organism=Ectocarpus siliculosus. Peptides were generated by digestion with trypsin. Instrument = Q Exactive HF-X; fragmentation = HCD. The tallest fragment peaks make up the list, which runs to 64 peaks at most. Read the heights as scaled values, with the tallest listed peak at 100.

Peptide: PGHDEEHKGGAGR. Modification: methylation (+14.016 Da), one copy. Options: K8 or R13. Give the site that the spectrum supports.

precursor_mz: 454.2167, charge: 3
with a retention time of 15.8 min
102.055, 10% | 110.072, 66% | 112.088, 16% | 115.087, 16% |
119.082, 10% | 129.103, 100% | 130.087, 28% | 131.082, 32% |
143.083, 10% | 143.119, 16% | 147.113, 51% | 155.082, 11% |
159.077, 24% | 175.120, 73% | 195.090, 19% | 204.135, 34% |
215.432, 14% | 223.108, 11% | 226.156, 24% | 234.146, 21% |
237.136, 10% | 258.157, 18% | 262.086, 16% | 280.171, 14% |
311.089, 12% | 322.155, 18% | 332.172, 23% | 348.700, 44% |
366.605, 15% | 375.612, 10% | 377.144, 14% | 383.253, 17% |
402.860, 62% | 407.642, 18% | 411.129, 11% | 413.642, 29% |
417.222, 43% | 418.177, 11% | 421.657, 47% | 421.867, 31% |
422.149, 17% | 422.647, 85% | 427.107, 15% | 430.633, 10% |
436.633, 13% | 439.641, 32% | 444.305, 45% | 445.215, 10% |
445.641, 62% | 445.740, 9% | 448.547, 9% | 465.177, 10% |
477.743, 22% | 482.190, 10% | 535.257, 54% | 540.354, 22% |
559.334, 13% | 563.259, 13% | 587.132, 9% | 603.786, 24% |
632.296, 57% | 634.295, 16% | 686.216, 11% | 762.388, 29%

The modification is located at K8, i.e. PGHDEEHK[Methyl]GGAGR. Localization to K8 is in line with y1 at 175.120 and y5 at 417.222; localization to R13 is not.

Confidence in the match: 0.99
Explained peaks: 175.120 y1, 417.222 y5, 559.334 y6, 280.171 y6 2+, 348.700 y7 2+, 477.743 y9 2+, 535.257 y10 2+, 603.786 y11 2+, 402.860 y11 3+, 632.296 y12 2+, 421.867 y12 3+, 155.082 b2, 448.547 precursor-NH3 3+, 102.055 imm(E), 110.072 imm(H), 112.088 imm(R-NH3)